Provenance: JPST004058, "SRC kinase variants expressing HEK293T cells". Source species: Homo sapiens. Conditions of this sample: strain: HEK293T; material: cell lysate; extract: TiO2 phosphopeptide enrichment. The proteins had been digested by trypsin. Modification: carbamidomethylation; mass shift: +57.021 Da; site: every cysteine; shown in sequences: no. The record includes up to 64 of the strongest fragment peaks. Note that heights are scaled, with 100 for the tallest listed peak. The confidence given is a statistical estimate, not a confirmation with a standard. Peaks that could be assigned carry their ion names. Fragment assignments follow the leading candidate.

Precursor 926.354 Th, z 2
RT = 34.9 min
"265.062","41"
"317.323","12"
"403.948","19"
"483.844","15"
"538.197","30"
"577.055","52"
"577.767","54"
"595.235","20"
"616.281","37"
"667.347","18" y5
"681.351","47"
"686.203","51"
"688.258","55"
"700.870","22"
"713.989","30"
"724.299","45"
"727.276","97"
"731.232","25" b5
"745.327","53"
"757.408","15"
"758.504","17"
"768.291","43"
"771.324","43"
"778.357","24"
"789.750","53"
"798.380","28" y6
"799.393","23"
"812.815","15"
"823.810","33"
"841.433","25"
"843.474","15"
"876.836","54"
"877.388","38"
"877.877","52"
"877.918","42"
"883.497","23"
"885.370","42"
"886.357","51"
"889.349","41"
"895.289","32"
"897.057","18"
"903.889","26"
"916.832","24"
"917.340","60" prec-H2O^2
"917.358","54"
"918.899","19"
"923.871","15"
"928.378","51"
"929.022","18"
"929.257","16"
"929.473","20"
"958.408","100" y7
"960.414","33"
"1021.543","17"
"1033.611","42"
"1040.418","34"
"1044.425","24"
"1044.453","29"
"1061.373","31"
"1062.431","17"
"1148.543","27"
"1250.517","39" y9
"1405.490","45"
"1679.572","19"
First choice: KDDY[Phospho]EYCMSEYLR - 90%
Modifications: phosphorylation on Y4
Chemical formula: C76H111N18O30PS2
Theoretical neutral mass: 1850.6893 Da
Explained intensity: 12%
Cleavages seen: 5 of 12
Precursor neutral mass: 1850.693 Da
Order not fixed by the main ion series: K1-Y4, S9-R13